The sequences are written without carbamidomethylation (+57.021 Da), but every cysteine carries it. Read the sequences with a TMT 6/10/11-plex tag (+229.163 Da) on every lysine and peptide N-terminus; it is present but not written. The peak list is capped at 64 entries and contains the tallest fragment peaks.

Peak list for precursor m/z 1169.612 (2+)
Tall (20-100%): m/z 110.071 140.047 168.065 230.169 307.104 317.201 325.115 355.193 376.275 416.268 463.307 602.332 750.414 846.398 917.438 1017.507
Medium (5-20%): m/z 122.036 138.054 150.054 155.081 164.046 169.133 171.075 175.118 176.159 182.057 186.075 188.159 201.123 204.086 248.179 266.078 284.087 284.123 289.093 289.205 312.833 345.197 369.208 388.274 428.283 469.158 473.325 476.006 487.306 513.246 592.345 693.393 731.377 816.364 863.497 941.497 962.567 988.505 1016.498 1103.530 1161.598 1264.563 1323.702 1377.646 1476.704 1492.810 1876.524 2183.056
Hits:
1. SVADEDAVSCLVIGTESK	99%
PTMs: only the fixed ones
Chemical formula: C93[13C]8H170N22[15N]2O36S
Calculated mass: 2337.2139 Da
Share of listed intensity explained: 40%
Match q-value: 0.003
Protein: BBSome complex member BBS1 (NEMVEDRAFT_v1g186039, A7S5W5)
Residues: 200-217
Observed mass: 2337.209 Da
Fragment matches:
y1	376.28
y2	463.31
y3	592.35
y4	693.39
y5	750.41
y6	863.50
y7	962.57
y12	1492.81
b1	317.20
b2	416.27
b3	487.31
b4	602.33
b5	731.38
b6	846.40
b7	917.44
b8	1016.50
b9	1103.53
a1	289.21
a2	388.27
a8	988.51
tag ion	230.17

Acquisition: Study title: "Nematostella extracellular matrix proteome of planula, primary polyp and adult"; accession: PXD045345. The sample analysed here came from Nematostella vectensis. Sample conditions: material: decellularized mesoglea (extracellular matrix). Enzymatic digestion was performed using trypsin. Tandem mass spectra were obtained on Q Exactive.